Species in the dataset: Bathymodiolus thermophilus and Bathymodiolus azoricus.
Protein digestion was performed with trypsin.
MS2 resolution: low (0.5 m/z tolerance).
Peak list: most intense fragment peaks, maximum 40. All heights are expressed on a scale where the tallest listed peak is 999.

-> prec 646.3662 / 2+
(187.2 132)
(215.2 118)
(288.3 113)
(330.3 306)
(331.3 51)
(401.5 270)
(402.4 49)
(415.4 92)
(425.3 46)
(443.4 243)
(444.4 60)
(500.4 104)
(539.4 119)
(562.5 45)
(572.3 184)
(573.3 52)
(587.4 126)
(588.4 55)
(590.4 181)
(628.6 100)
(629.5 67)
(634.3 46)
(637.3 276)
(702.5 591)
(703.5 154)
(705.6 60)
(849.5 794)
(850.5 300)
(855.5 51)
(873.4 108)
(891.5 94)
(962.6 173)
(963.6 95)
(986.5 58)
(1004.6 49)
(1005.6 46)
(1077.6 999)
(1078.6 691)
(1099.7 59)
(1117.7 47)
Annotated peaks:
288.3 y2
401.5 y3
500.4 y4
587.4 y5
702.5 y6
849.5 y7
962.6 y8
1077.6 y9
539.4 y9 2+
215.2 b2
330.3 b3
443.4 b4
590.4 b5
705.6 b6
891.5 b8
1004.6 b9
1117.7 b10
572.3 b5-H2O
986.5 b9-H2O
1099.7 b10-H2O
187.2 a2
415.4 a4
637.3 p-H2O 2+
402.4 y3 13C
444.4 b4 13C
573.3 b5-H2O 13C
588.4 y5 13C
703.5 y6 13C
850.5 y7 13C
963.6 y8 13C
1078.6 y9 13C
Best candidate: TIDLFDSVILR
ID confidence: 99%
Could also be: none close
PTMs: none; Chemical formula: C59H98N14O18; Theoretical neutral mass: 1290.7184 Da; Bond coverage: 9 of 10; Observed mass: 1290.718 Da